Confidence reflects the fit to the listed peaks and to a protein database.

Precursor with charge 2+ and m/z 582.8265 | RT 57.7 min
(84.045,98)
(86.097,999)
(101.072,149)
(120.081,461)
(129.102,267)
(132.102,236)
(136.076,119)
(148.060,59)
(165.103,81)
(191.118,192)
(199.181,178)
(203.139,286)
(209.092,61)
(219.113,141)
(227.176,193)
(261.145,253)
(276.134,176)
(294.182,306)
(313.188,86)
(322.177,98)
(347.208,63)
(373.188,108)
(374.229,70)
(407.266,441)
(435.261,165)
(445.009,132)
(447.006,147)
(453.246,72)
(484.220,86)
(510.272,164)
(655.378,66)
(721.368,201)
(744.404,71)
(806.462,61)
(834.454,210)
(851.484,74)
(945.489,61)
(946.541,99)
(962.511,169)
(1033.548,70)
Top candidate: FAKYPNLQAL
Estimated probability: 99%
PTMs: none; Formula: C56H85N13O14; Mass error: +3.9 ppm; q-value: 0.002; Protein match: glutathione transferase (GEV33_002184, A0A8J6HU03); Precursor neutral mass: 1163.638 Da; Order not fixed by the main ion series: F1-A2, P5-N6
Annotated peaks: {"132.102": "y1", "203.139": "y2", "655.378": "y6", "946.541": "y8", "219.113": "b2", "347.208": "b3", "510.272": "b4", "721.368": "b6", "834.454": "b7", "962.511": "b8", "1033.548": "b9", "313.188": "y3-18", "945.489": "b8-17", "191.118": "a2", "806.462": "a7", "453.246": "PNLQ internal", "84.045": "imm Q-17", "86.097": "imm L/I", "101.072": "imm Q", "120.081": "imm F", "136.076": "imm Y"}

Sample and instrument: Sampled organism(s): Tenebrio molitor. These peptides were analyzed without prior protease digestion. Measurements were performed with Q Exactive as the instrument.